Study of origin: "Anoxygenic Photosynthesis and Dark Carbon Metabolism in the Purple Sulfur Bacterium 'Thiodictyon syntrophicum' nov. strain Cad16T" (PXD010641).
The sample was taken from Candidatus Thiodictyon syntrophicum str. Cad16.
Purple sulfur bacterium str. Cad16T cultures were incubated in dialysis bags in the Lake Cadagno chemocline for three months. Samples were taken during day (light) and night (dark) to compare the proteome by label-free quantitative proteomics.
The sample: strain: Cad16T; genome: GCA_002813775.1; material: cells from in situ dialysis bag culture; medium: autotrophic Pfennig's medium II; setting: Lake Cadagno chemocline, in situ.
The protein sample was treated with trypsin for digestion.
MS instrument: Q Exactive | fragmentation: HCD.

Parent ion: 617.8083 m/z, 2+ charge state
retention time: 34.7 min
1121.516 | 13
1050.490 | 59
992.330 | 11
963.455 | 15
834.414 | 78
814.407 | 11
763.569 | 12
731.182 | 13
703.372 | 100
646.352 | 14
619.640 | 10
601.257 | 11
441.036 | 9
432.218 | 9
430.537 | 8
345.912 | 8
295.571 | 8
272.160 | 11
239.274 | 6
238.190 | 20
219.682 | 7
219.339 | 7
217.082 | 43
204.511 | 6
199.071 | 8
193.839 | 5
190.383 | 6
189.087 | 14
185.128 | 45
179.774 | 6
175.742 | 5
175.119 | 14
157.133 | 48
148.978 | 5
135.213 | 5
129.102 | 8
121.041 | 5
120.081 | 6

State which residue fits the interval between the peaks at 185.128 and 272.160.
The match is serine (S): gap 87.032, residue mass 87.032.

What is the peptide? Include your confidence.
LASEMGTLQER
Conf.: 0.99

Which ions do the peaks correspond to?
y(1): 175.119
y(3): 432.218
y(5): 646.352
y(6): 703.372
y(7): 834.414
y(8): 963.455
y(9): 1050.490
y(10): 1121.516
b(2): 185.128
b(3): 272.160
a(2): 157.133
int SE-28: 189.087
int SE-18: 199.071
int SE: 217.082

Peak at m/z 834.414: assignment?
That peak, m/z 834.414, is y(7): the last 7 residues (MGTLQER), charge 1+.

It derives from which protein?
ATP synthase subunit beta (atpD, A0A2K8UHI3), residues 270 to 280.

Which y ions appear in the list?
y1, y3, y5, y6, y7, y8, y9 and y10.